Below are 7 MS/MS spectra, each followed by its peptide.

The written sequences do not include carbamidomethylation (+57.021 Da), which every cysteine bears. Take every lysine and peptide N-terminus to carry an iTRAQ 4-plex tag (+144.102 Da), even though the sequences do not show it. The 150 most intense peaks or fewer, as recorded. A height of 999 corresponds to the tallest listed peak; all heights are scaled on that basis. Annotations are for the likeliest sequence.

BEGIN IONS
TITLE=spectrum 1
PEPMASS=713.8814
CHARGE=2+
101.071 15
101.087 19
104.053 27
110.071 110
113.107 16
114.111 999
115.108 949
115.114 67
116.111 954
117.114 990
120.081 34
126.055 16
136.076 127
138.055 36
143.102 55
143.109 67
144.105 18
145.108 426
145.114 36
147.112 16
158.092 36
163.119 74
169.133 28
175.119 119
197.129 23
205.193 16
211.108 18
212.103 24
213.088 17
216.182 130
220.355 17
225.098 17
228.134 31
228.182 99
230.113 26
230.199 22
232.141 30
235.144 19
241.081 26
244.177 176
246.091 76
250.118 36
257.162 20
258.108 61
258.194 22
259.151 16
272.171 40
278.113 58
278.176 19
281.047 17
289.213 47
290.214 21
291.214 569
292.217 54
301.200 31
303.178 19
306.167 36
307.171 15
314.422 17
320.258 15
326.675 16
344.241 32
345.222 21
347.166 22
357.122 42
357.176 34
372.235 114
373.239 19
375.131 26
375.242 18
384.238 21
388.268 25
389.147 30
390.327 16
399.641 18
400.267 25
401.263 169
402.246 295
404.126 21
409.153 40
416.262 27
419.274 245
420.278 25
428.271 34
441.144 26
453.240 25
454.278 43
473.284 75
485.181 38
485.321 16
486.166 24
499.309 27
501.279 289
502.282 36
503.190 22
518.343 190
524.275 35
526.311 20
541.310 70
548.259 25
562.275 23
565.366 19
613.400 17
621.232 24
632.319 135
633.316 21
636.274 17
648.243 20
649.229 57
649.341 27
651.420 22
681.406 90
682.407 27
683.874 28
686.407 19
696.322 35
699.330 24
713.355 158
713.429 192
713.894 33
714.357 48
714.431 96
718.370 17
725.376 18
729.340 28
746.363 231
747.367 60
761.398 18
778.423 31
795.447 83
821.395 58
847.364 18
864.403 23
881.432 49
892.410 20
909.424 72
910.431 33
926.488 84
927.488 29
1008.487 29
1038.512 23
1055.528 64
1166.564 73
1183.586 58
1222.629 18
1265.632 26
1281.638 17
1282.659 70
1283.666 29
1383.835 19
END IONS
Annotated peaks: 101.071 imm. Q, 104.053 imm. M, 114.111 tag reporter, 115.108 tag reporter, 115.114 tag reporter, 116.111 tag reporter, 117.114 tag reporter, 136.076 imm. Y, 145.108 cleaved tag, 216.182 a1, 228.134 internal-VQ, 230.113 internal-QE-CO, 244.177 b1, 246.091 internal-MN, 250.118 internal-NY-CO, 258.108 internal-QE, 278.113 internal-NY, 291.214 y1, 292.217 y1 isotope, 344.241 a2, 357.122 internal-EMN-H2O, 372.235 b2, 373.239 b2 isotope, 375.131 internal-EMN, 389.147 internal-QEM, 401.263 y2-H2O, 402.246 y2-NH3, 409.153 internal-MNY, 419.274 y2, 420.278 y2 isotope, 473.284 a3, 501.279 b3, 502.282 b3 isotope, 503.190 internal-QEMN, 518.343 y3, 632.319 b4, 681.406 y4, 682.407 y4 isotope, 718.370 a5, 729.340 b5-NH3, 746.363 b5, 747.367 b5 isotope, 778.423 y5-NH3, 795.447 y5, 881.432 a6, 909.424 b6, 910.431 b6 isotope, 926.488 y6, 927.488 y6 isotope, 1008.487 b7, 1038.512 y7-NH3, 1055.528 y7, 1166.564 y8-NH3, 1183.586 y8
Proposed peptide: VQEMNYVQK
Confidence in the match: 0.99
Mods: only the fixed ones; Elemental formula: C57[13C]6H103N15[15N]2O18S; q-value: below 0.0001; Organism: Mus musculus; Residues the ladder does not order: none

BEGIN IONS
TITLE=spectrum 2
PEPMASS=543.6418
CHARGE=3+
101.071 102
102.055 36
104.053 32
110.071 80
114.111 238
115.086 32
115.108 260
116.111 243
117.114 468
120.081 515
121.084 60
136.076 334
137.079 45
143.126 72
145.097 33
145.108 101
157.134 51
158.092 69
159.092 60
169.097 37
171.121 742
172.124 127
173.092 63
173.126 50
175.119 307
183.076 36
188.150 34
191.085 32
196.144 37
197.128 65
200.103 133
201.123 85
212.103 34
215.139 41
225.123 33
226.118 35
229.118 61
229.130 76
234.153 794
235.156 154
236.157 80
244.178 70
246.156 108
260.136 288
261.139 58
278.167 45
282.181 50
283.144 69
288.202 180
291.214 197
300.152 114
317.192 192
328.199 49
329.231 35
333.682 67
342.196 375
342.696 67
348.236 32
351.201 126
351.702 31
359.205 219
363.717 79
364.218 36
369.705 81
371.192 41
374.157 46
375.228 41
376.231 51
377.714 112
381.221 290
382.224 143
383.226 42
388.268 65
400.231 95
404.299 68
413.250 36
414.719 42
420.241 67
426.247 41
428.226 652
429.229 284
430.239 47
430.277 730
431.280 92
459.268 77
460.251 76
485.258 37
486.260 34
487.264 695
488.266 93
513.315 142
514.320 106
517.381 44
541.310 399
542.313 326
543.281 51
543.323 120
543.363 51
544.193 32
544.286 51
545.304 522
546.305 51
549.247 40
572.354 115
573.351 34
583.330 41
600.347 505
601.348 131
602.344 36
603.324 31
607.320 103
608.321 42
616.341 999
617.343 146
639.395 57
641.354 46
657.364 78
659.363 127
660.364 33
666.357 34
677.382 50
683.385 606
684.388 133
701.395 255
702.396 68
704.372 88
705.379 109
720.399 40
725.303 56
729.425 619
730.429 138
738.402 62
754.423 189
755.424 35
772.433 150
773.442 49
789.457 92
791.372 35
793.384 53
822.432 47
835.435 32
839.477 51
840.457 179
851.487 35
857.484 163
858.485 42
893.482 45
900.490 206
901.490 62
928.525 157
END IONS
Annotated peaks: 101.071 imm. Q, 114.111 tag reporter, 115.108 tag reporter, 116.111 tag reporter, 117.114 tag reporter, 145.097 internal-TA-CO, 145.108 cleaved tag, 158.092 y1-NH3, 173.092 internal-TA, 175.119 y1, 197.128 internal-LT-H2O, 200.103 internal-AQ, 201.123 internal-DL-CO, 215.139 internal-LT, 229.118 internal-DL, 229.130 y2-NH3, 244.178 b1, 246.156 y2, 317.192 y3, 359.205 b2, 371.192 internal-ADLA, 413.250 y4-NH3, 420.241 y8-H2O++, 430.277 y4, 431.280 y4 isotope, 459.268 a3, 487.264 b3, 488.266 b3 isotope, 545.304 y5, 546.305 y5 isotope, 572.354 a4, 600.347 b4, 601.348 b4 isotope, 616.341 y6, 617.343 y6 isotope, 683.385 b5-H2O, 684.388 b5-H2O isotope, 701.395 b5, 702.396 b5 isotope, 729.425 y7, 730.429 y7 isotope, 754.423 b6-H2O, 755.424 b6-H2O isotope, 772.433 b6, 773.442 b6 isotope, 839.477 y8-H2O, 840.457 y8-NH3, 857.484 y8, 858.485 y8 isotope, 900.490 b7, 901.490 b7 isotope, 928.525 y9
Proposed peptide: VDQLTAQLADLAAR
Confidence in the match: 0.99
Mods: only the fixed ones; Elemental formula: C67[13C]3H121N20[15N]O23; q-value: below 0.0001; Organism: Mus musculus; Residues the ladder does not order: none

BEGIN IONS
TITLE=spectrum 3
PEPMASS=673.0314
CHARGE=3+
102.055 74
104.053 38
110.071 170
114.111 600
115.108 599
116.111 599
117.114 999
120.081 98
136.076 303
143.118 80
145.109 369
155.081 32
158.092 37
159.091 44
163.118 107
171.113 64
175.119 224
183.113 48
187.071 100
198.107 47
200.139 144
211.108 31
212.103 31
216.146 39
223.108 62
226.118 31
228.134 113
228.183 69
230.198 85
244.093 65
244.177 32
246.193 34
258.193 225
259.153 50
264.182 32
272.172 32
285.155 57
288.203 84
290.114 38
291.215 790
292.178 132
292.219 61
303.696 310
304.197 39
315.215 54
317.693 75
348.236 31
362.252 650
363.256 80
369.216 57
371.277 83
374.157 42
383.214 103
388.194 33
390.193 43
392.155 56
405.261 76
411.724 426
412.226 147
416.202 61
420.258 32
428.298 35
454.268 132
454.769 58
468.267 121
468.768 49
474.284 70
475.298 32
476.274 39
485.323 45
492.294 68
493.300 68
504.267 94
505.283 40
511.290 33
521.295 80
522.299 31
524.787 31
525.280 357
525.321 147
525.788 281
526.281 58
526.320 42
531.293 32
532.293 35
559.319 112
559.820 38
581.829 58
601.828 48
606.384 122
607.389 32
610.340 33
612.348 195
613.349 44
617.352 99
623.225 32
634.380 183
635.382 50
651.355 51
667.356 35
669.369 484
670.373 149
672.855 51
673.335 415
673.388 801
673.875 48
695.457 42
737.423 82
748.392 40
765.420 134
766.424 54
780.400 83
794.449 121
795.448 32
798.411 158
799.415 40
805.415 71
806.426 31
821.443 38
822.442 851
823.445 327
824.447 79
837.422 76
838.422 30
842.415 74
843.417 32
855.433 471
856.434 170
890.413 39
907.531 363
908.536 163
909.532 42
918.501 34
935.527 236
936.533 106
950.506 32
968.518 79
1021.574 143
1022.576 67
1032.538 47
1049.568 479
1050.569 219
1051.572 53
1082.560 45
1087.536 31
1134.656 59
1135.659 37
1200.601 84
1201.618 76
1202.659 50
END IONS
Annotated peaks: 102.055 imm. E, 104.053 imm. M, 114.111 tag reporter, 115.108 tag reporter, 116.111 tag reporter, 117.114 tag reporter, 136.076 imm. Y, 143.118 internal-GI-CO, 145.109 cleaved tag, 171.113 internal-GI, 187.071 internal-GE, 200.139 internal-IN-CO, 228.134 internal-IN, 244.093 internal-GEG, 285.155 internal-GIN, 291.215 y1, 292.219 y1 isotope, 317.693 b4++, 362.252 y2, 363.256 y2 isotope, 383.214 b5++, 411.724 b6++, 412.226 b6++ isotope, 468.267 b7++, 468.768 b7++ isotope, 493.300 a3, 504.267 b3-NH3, 521.295 b3, 522.299 b3 isotope, 525.321 y3, 526.320 y3 isotope, 581.829 b9++, 601.828 b10-NH3++, 606.384 a4, 607.389 a4 isotope, 610.340 b10++, 612.348 y4, 613.349 y4 isotope, 617.352 b4-NH3, 634.380 b4, 635.382 b4 isotope, 651.355 y5-H2O, 667.356 precursor-NH3+++, 669.369 y5, 670.373 y5 isotope, 737.423 a5, 748.392 b5-NH3, 765.420 b5, 766.424 b5 isotope, 780.400 y6-H2O, 794.449 a6, 795.448 a6 isotope, 798.411 y6, 799.415 y6 isotope, 805.415 b6-NH3, 822.442 b6, 823.445 b6 isotope, 824.447 b6 2nd isotope, 837.422 y7-H2O, 838.422 y7-H2O isotope, 855.433 y7, 856.434 y7 isotope, 907.531 a7, 908.536 a7 isotope, 909.532 a7 2nd isotope, 918.501 b7-NH3, 935.527 b7, 936.533 b7 isotope, 950.506 y8-H2O, 968.518 y8, 1021.574 a8, 1022.576 a8 isotope, 1032.538 b8-NH3, 1049.568 b8, 1050.569 b8 isotope, 1051.572 b8 2nd isotope, 1082.560 y9
Proposed peptide: RGYIMGINLGEGSYAK
Confidence in the match: 0.99
Mods: only the fixed ones; Elemental formula: C84[13C]6H145N23[15N]2O25S; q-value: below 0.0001; Organism: Mus musculus; Residues the ladder does not order: R1-Y3

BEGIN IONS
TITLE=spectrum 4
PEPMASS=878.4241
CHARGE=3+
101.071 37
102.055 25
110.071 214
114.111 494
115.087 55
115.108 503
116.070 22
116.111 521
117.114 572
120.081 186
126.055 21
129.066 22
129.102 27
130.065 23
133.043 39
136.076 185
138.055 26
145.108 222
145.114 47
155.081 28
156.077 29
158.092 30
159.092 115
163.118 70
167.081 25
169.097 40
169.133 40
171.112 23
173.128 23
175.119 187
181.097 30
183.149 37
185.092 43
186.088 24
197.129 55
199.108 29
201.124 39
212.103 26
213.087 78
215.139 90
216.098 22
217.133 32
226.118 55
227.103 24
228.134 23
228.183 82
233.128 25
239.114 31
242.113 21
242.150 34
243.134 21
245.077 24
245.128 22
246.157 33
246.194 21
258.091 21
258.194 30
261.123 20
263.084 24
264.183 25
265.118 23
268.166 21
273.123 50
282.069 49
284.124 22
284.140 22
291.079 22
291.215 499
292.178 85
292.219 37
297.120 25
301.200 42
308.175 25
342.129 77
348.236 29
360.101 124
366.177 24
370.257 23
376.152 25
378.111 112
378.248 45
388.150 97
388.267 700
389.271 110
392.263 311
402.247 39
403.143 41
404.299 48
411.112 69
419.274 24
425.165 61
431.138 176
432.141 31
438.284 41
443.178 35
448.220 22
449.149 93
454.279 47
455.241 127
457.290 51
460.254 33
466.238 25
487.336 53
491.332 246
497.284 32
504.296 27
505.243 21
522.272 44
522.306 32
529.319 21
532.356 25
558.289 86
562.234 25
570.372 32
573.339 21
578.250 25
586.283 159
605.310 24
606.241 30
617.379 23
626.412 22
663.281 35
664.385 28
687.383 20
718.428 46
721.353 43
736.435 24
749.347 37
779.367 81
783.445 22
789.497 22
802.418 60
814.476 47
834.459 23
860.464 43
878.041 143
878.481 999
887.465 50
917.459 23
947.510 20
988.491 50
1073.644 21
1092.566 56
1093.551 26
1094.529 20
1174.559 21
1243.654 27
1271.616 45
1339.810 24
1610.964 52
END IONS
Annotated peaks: 110.071 imm. H, 114.111 tag reporter, 115.108 tag reporter, 116.111 tag reporter, 117.114 tag reporter, 133.043 imm. C(cam), 136.076 imm. Y, 145.108 cleaved tag, 158.092 y1-NH3, 159.092 imm. W, 175.119 y1, 273.123 y2-NH3, 308.175 b1, 504.296 b3-H2O, 522.306 b3, 617.379 b4-H2O, 718.428 b5-H2O, 721.353 b11-H2O++, 736.435 b5, 802.418 y6, 917.459 y7, 988.491 y8, 1174.559 y9, 1271.616 y10
Proposed peptide: YLTLTHNCNTPWADNWLVDR
Confidence in the match: 0.90
Mods: only the fixed ones; Elemental formula: C115[13C]3H173N32[15N]O34S; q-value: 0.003; Organism: Mus musculus; Residues the ladder does not order: L2-T3, L4-T5, H6-T10, N15-D19

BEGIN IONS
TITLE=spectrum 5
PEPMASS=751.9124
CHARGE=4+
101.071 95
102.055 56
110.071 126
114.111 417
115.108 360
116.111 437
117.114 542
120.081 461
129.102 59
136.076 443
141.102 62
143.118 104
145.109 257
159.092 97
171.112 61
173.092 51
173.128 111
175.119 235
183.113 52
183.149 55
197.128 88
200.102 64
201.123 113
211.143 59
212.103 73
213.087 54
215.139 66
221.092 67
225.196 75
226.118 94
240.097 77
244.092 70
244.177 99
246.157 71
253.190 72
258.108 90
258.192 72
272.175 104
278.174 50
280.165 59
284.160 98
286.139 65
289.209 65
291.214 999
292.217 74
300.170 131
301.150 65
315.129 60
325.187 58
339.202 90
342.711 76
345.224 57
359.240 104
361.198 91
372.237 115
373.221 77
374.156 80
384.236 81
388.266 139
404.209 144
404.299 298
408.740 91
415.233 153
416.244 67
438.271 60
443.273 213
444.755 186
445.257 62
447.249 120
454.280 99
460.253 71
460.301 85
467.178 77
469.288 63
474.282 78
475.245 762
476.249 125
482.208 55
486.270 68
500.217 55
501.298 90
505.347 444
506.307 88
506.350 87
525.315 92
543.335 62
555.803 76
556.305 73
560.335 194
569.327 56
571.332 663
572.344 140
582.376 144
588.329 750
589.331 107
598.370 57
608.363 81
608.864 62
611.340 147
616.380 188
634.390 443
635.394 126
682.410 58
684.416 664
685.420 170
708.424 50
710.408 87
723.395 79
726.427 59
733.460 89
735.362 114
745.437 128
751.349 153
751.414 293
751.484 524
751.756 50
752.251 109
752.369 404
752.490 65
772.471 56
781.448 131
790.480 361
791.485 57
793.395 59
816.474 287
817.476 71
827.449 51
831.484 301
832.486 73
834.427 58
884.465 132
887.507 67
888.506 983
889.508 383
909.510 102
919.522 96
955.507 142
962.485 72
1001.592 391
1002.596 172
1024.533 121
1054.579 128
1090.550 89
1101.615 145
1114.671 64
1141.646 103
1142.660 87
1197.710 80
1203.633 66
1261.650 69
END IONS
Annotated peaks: 101.071 imm. Q, 102.055 imm. E, 114.111 tag reporter, 115.108 tag reporter, 116.111 tag reporter, 117.114 tag reporter, 120.081 imm. F, 143.118 internal-GI-CO, 145.109 cleaved tag, 171.112 internal-GI, 173.092 internal-TA, 173.128 internal-TV-CO, 183.113 internal-TV-H2O, 197.128 internal-LT-H2O, 200.102 internal-QA, 201.123 internal-TV, 215.139 internal-LT, 240.097 internal-QE-H2O, 244.092 internal-NE, 244.177 b1, 258.108 internal-QE, 286.139 internal-EGV, 291.214 y1, 292.217 y1 isotope, 301.150 internal-TAQ, 315.129 internal-QEG, 372.237 b2, 404.299 y2, 443.273 b3, 460.253 internal-AQLF, 505.347 y3, 506.350 y3 isotope, 543.335 a4, 571.332 b4, 616.380 y4-H2O, 634.390 y4, 635.394 y4 isotope, 684.416 b5, 685.420 b5 isotope, 733.460 y5, 772.471 y6-H2O, 790.480 y6, 791.485 y6 isotope, 831.484 b6, 832.486 b6 isotope, 888.506 b7, 889.508 b7 isotope, 919.522 y7, 1001.592 b8, 1002.596 b8 isotope, 1114.671 b9, 1197.710 b10-H2O, 1261.650 y11
Proposed peptide: VQAQLFGILTVTAQEGGNNEGVETIK
Confidence in the match: 0.99
Mods: only the fixed ones; Elemental formula: C126[13C]6H218N34[15N]2O43; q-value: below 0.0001; Organism: Mus musculus; Residues the ladder does not order: T10-E15, G16-N19

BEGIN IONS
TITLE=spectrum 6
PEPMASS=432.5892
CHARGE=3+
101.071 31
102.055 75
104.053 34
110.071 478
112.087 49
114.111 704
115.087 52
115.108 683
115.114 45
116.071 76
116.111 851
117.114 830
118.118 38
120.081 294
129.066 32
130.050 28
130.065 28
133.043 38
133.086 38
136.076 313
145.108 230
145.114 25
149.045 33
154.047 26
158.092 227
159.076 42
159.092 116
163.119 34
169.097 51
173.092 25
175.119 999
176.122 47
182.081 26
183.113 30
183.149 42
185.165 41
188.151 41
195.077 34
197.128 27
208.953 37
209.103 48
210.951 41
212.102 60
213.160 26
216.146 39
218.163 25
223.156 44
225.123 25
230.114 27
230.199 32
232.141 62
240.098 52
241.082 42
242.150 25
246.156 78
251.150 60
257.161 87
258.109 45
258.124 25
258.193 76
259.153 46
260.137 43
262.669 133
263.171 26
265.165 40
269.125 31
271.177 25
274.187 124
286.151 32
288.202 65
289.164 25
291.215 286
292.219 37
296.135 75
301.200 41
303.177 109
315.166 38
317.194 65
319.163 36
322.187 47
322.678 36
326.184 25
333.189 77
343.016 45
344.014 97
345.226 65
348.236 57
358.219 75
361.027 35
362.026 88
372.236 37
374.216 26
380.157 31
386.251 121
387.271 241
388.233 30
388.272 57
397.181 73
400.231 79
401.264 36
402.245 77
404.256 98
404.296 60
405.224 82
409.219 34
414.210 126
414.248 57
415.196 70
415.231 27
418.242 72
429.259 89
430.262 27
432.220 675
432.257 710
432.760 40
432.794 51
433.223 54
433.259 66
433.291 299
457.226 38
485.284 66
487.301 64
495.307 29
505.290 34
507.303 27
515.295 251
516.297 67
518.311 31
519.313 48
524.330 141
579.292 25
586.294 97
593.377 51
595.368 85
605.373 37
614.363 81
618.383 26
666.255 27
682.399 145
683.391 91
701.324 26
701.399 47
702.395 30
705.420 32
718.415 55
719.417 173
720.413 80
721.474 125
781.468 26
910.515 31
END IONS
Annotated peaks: 101.071 imm. Q, 102.055 imm. E, 110.071 imm. H, 112.087 imm. R-NH3, 114.111 tag reporter, 115.108 tag reporter, 115.114 tag reporter, 116.111 tag reporter, 117.114 tag reporter, 118.118 tag reporter isotope, 145.108 cleaved tag, 158.092 y1-NH3, 175.119 y1, 176.122 y1 isotope, 230.199 a1, 257.161 y2-NH3, 258.193 b1, 262.669 y4++, 263.171 y4++ isotope, 274.187 y2, 296.135 internal-SAH, 322.187 internal-AHL, 333.189 y6-NH3++, 386.251 b2, 387.271 y3, 388.272 y3 isotope, 409.219 internal-SAHL, 487.301 a3, 507.303 y4-NH3, 515.295 b3, 516.297 b3 isotope, 524.330 y4, 595.368 y5, 614.363 b4, 682.399 y6, 683.391 b5-H2O, 701.399 b5, 781.468 y7, 910.515 y8
Proposed peptide: LQEVSAHLVR
Confidence in the match: 0.99
Mods: only the fixed ones; Elemental formula: C54[13C]3H98N17[15N]O16; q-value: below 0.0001; Organism: Mus musculus; Residues the ladder does not order: none

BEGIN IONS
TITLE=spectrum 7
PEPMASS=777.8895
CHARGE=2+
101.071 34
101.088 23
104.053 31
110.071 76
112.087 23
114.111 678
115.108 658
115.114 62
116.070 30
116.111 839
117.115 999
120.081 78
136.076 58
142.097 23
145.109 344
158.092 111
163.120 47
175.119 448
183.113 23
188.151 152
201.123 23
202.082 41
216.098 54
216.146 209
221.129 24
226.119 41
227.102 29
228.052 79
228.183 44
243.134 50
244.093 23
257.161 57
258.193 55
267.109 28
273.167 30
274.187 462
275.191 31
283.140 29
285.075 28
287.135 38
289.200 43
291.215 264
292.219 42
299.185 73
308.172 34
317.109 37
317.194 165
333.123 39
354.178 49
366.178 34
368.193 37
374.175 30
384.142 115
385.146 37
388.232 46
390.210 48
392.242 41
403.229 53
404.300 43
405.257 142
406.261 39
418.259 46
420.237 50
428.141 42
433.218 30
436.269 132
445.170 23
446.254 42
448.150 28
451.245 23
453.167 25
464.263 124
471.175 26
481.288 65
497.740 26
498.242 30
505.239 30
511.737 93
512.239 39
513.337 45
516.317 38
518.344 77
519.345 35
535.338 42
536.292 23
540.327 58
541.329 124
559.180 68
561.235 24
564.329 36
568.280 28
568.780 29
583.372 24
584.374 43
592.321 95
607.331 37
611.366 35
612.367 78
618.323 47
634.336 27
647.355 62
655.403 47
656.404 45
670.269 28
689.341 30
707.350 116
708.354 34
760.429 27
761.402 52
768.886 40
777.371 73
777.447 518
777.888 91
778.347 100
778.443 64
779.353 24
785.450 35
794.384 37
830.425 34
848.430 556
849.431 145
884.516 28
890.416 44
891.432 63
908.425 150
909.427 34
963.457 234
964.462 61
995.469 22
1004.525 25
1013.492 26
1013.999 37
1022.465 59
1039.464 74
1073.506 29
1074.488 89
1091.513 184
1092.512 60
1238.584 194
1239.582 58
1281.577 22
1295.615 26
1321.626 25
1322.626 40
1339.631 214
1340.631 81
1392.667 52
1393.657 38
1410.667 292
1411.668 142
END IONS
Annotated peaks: 101.071 imm. Q, 104.053 imm. M, 112.087 imm. R-NH3, 114.111 tag reporter, 115.108 tag reporter, 115.114 tag reporter, 116.111 tag reporter, 117.115 tag reporter, 120.081 imm. F, 145.109 cleaved tag, 158.092 y1-NH3, 175.119 y1, 188.151 a1, 202.082 internal-SN, 216.098 internal-QD-CO, 216.146 b1, 243.134 internal-LE, 244.093 internal-QD, 257.161 y2-NH3, 274.187 y2, 275.191 y2 isotope, 289.200 a2, 299.185 b2-H2O, 317.109 internal-DSN, 317.194 b2, 333.123 internal-SNM, 374.175 internal-MLE, 403.229 y3, 436.269 a3, 445.170 internal-QDSN, 446.254 b3-H2O, 448.150 internal-DSNM, 464.263 b3, 516.317 y4, 564.329 a4, 592.321 b4, 647.355 y5, 689.341 b5-H2O, 707.350 b5, 708.354 b5 isotope, 761.402 y6, 768.886 precursor-H2O++, 777.888 precursor++, 794.384 b6, 830.425 y7-H2O, 848.430 y7, 849.431 y7 isotope, 890.416 b7-H2O, 908.425 b7, 909.427 b7 isotope, 963.457 y8, 964.462 y8 isotope, 1039.464 b8, 1073.506 y9-H2O, 1074.488 y9-NH3, 1091.513 y9, 1092.512 y9 isotope, 1238.584 y10, 1239.582 y10 isotope, 1321.626 y11-H2O, 1322.626 y11-H2O isotope, 1339.631 y11, 1340.631 y11 isotope
Proposed peptide: ATFQDSNMLEVR
Confidence in the match: 0.99
Mods: only the fixed ones; Elemental formula: C63[13C]3H107N18[15N]O22S; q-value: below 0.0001; Organism: Mus musculus; Residues the ladder does not order: none

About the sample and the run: The sample analysed here came from Mus musculus. The sample: material: sperm; itraq mix: Cmtm4 knockout and wild type. Enzyme used for proteolysis: trypsin. Run on Q Exactive.